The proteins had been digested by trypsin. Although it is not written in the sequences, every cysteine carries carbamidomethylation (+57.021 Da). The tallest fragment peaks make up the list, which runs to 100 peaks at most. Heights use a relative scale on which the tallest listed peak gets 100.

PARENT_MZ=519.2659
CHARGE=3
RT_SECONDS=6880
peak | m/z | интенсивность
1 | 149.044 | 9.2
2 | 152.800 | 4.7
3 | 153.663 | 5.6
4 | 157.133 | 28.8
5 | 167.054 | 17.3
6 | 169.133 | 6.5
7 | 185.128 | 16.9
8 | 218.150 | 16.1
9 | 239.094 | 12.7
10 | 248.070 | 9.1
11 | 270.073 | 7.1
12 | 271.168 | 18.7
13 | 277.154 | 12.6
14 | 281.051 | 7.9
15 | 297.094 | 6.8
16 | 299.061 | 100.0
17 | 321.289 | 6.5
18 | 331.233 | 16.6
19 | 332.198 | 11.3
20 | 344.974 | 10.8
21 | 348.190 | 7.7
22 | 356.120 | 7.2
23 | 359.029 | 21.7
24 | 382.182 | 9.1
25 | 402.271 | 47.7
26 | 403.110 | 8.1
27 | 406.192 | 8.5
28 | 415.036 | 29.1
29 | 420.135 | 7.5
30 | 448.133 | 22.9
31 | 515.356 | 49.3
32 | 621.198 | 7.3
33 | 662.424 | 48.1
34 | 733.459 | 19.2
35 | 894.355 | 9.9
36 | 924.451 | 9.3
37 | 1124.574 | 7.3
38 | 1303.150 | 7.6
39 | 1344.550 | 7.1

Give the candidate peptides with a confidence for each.
ALSCFDEAFLALAK
Match probability: 99%

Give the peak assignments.
218.15 y(2) +AK, 331.23 y(3) +L, 402.27 y(4) +A, 515.36 y(5) +L, 662.42 y(6) +F, 733.46 y(7) +A, 185.13 b(2) +AL, 894.36 b(8), 157.13 a(2), 332.20 int AFL

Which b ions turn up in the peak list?
b2 and b8.